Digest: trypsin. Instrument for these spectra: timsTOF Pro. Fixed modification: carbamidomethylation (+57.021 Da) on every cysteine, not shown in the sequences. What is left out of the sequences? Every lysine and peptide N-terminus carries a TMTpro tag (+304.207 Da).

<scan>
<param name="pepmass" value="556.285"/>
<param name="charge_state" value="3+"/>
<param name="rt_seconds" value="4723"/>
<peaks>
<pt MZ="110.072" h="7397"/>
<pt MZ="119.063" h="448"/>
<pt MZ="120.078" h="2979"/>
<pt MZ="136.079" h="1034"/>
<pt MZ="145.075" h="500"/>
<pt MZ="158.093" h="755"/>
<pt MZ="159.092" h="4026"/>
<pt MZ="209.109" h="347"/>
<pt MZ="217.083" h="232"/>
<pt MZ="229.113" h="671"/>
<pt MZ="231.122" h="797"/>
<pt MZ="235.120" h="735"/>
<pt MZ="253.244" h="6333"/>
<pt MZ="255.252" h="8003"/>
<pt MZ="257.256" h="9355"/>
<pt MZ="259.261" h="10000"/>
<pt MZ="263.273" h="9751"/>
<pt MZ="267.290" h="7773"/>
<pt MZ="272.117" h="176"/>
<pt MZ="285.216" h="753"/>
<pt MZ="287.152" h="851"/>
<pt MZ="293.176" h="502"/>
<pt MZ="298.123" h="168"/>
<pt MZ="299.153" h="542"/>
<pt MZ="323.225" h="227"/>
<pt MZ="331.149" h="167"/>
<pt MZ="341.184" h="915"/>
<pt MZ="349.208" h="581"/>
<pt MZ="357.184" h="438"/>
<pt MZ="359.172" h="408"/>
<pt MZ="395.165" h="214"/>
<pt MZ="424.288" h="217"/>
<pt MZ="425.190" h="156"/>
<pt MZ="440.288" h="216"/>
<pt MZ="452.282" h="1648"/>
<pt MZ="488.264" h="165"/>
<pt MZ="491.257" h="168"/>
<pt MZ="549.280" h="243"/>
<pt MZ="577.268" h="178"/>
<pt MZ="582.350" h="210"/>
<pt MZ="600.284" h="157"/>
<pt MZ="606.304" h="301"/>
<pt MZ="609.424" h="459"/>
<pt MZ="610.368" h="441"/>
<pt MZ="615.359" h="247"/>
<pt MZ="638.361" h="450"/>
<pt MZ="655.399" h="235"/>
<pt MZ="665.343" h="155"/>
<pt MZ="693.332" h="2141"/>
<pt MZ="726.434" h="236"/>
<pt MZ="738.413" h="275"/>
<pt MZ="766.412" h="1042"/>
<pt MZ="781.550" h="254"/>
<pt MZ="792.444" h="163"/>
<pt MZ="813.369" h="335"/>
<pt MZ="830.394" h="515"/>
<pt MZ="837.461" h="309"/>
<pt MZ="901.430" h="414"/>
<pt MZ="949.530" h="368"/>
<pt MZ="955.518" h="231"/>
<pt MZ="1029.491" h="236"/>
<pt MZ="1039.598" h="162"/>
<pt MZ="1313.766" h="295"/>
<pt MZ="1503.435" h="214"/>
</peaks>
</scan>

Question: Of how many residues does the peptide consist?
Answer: It contains 11 residues.

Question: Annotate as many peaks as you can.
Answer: y4 (549.28), y5 +G (606.30), y6 +S (693.33), y7 +H (830.39), y8 +A (901.43), y9 +Q (1029.49), b1 +F (452.28), b2 +W (638.36), b3 +Q (766.41), b4 +A (837.46), y1-NH3 (158.09), y7-NH3 (813.37), a1 (424.29), a2 (610.37), H immonium (110.07), F immonium (120.08), W immonium (159.09)

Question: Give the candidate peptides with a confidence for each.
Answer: FWQAHSGICTR
Reliability: 99%

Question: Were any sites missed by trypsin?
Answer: No site was missed.

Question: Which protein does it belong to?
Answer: Target of rapamycin complex subunit LST8 (Mlst8, G3HBR5), residues 26 to 36.

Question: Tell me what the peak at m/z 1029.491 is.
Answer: Ion: y9. m/z: 1029.491. Corresponds to the last 9 residues (QAHSGICTR), charge 1+.

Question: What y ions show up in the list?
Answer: y4, y5, y6, y7, y8 and y9.